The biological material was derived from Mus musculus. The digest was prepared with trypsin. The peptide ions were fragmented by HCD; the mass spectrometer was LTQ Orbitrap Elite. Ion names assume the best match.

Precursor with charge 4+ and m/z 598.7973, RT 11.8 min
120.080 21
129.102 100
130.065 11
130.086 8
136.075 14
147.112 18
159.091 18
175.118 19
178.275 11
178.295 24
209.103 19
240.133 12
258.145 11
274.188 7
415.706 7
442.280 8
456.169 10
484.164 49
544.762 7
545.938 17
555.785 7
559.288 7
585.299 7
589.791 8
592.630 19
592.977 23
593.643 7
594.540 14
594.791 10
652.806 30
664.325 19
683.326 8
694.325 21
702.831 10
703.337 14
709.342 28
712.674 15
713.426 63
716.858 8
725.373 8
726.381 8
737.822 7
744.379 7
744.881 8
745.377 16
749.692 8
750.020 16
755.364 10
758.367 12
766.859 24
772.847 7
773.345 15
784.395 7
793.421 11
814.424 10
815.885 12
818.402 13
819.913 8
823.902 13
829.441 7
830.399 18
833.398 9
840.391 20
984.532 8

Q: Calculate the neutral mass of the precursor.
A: Multiplying (m/z − 1.00728) by 4 gives a neutral mass of 2391.160 Da.

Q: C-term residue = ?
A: R (arginine).

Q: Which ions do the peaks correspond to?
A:
652.806  y11^2
709.342  y12^2
766.859  y13^2
120.080  b2-H2O^2
840.391  y14^2
175.118  y1
712.674  y18^3
594.540  prec-NH3^4
240.133  b2-NH3
594.791  prec-NH3^4 13C
755.364  y19^3
442.280  y4
683.326  b17^3
585.299  b5
544.762  y9^2

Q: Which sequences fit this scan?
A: KQAQEKFDLSENC[Carbamidomethyl]SERPGLR
Assignment confidence: very strong